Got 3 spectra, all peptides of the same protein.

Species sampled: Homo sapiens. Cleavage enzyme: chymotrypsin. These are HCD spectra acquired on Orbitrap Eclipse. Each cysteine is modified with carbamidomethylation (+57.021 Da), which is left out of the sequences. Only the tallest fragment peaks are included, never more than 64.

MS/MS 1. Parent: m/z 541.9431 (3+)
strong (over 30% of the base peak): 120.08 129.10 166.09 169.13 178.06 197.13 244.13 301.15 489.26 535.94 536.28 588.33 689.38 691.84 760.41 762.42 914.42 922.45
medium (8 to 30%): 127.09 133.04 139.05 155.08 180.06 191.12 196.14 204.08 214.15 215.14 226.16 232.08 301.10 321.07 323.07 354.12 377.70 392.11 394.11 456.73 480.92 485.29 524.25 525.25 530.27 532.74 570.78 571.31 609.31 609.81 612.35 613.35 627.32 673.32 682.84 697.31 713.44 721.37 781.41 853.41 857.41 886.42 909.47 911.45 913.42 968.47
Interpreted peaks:
166.09 y1
525.25 y4
377.70 y6²⁺
570.78 y9²⁺
627.32 y10²⁺
691.84 y11²⁺
682.84 y11-H2O²⁺
853.41 b7-NH3
721.37 b12-NH3²⁺
214.15 a2
535.94 prec-H2O³⁺
536.28 prec-NH3³⁺
120.08 Imm-F
133.04 Imm-C(cam)
Proposed sequence: QLEIDRDTKKCAF
Match confidence: near certain, 99%
Another precursor seems to contribute: CCATVGRAW/2 at m/z 540.74, with b2 321.07, b3 392.11, y4 489.26, y5 588.33, y6 689.38, y7 760.41

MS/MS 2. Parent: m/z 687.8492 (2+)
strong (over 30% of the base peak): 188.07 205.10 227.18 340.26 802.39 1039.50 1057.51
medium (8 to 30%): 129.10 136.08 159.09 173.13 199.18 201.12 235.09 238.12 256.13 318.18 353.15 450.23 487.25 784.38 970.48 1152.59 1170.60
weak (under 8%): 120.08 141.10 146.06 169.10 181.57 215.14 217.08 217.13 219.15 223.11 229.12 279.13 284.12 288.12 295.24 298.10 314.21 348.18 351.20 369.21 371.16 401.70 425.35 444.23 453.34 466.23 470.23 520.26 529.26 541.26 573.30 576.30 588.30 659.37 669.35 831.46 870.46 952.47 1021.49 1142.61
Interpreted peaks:
205.10 y1
318.18 y2
573.30 y5
487.25 b5
588.30 b6
802.39 b8
401.70 b8²⁺
450.23 b9²⁺
970.48 b10
1057.51 b11
529.26 b11²⁺
1170.60 b12
470.23 b5-NH3
669.35 b7-H2O
784.38 b8-H2O
952.47 b10-H2O
1039.50 b11-H2O
520.26 b11-H2O²⁺
1152.59 b12-H2O
1142.61 a12
141.10 internal PA-CO
169.10 internal PA
173.13 internal TV-CO
201.12 internal TV
238.12 internal PAS-H2O
256.13 internal PAS
284.12 internal DPA
288.12 internal SAE
369.21 internal PASL
371.16 internal DPAS
159.09 Imm-W
Proposed sequence: KASAETVDPASLW
Match confidence: near certain, 99%

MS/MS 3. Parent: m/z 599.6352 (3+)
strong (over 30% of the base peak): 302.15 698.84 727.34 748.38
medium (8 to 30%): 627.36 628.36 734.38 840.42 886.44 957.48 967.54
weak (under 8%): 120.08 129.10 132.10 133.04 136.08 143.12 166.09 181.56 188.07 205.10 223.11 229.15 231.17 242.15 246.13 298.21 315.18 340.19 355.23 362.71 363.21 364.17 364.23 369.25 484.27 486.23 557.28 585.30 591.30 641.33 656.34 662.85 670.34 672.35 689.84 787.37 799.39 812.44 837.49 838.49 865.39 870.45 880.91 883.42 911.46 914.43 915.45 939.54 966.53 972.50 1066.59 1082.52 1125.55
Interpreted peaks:
205.10 y1
302.15 y2
672.35 y5
787.37 y6
886.44 y7
957.48 y8
315.18 b3
727.34 b7
364.17 b7²⁺
840.42 b8
911.46 b9
1125.55 b11
641.33 b12²⁺
698.84 b13²⁺
748.38 b14²⁺
591.30 y10-H2O²⁺
689.84 b13-H2O²⁺
486.23 internal VDRD
Proposed sequence: SARPADEIAVDRDVPW
Match confidence: near certain, 99%

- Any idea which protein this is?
  Fascin (FSCN1, Q16658).

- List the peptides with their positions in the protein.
  SARPADEIAVDRDVPW (156-171), QLEIDRDTKKCAF (295-307), KASAETVDPASLW (479-491).

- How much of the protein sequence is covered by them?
  9% (42 of 493 residues).